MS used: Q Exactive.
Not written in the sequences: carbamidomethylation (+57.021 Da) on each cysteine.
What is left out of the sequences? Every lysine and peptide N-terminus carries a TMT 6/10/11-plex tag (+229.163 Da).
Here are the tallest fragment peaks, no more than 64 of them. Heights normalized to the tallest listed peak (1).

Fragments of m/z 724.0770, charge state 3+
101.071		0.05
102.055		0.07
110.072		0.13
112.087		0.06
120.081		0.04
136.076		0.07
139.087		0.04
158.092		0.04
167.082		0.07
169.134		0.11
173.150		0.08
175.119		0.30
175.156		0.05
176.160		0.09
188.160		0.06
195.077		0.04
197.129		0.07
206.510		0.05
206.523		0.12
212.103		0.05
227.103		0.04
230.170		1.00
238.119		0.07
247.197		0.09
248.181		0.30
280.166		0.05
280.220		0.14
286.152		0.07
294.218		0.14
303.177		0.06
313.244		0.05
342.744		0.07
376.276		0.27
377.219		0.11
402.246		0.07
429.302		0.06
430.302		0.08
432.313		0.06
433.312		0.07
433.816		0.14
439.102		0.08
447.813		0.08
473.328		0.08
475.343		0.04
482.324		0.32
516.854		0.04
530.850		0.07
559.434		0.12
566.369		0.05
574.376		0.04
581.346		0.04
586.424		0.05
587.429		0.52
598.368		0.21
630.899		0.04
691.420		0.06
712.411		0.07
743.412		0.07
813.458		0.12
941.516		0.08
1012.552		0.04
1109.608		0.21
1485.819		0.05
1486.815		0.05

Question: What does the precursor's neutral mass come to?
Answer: Neutral mass: 2169.209 Da; formula: (m/z − 1.00728) × 3.

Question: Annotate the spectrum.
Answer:
y1 +R 175.119
y2 +Q 303.177
y3 +V 402.246
y5 +PV 598.368
y6 +N 712.411
y7 +T 813.458
y8 +Q 941.516
y9 +A 1012.552
y10 +P 1109.608
b1 +K 587.429
b1++ 294.218
b2++ +P 342.744
b4++ +PL 447.813
y1-NH3 158.092
y2-NH3 286.152
y5-NH3 581.346
y14-H3PO4 1485.819
y14-H3PO4++ 743.412
b5-H3PO4++ 482.324
b6-H3PO4++ 530.850
b7-H3PO4++ 566.369
a1 559.434
prec-H3PO4+++ 691.420
internal PV-CO 169.134
internal PV 197.129
internal NP 212.103
immonium Q 101.071
immonium R-NH3 112.087
tag ion 230.170
y14-H3PO4 13C 1486.815

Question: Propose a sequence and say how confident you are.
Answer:
  KPPLS(+79.97)PAQTNPVVQR | 99%

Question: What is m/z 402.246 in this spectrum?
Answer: The peak at m/z 402.246 comes from y3, that is, the last 3 residues (VQR), charge 1+.